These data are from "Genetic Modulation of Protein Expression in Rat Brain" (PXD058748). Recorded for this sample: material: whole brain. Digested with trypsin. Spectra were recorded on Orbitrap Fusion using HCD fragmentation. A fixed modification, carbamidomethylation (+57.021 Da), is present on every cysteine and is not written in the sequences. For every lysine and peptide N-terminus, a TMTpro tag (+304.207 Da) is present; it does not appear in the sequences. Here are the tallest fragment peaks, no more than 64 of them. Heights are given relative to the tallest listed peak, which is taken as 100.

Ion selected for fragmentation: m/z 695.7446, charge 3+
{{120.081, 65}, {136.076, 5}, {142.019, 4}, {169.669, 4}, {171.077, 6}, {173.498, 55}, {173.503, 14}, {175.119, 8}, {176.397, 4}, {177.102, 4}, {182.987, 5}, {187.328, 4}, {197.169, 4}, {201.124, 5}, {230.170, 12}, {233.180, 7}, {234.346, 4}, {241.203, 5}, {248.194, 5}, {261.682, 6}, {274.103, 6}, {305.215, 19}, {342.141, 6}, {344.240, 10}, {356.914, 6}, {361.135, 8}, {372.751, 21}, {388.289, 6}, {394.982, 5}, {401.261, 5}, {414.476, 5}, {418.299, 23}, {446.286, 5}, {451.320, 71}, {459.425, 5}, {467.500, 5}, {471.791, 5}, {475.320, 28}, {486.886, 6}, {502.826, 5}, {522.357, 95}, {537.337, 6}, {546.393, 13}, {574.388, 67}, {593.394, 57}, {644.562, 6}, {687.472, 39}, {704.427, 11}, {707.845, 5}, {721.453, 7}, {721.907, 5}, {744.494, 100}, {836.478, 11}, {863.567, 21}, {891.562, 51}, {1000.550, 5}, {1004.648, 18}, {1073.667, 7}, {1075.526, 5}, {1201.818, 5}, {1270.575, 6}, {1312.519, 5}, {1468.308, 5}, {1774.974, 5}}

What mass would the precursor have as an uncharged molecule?
2084.212 Da [(m/z − 1.00728) × 3].

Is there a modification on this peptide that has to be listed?
The answer is no.

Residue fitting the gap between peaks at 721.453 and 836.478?
The two peaks differ by 115.025; this matches aspartate (D), residue mass 115.027.

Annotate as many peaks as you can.
y1 at 451.32, y2 at 522.36, y2^2+ at 261.68, y3 at 593.39, y4 at 721.45, y5 at 836.48, b1 at 418.30, b2 at 475.32, b3 at 574.39, b4 at 687.47, b5 at 744.49, b6 at 891.56, b7 at 1004.65, y4-NH3 at 704.43, b8-H2O at 1073.67, a3 at 546.39, a6 at 863.57, int LS at 201.12, int TGD at 274.10, int STGD at 361.14, imm(F) at 120.08, whole tag at 305.22

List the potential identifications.
LGVLGFLSTGDQAAK [near certain, 99%]

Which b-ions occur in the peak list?
b1, b2, b3, b4, b5, b6 and b7.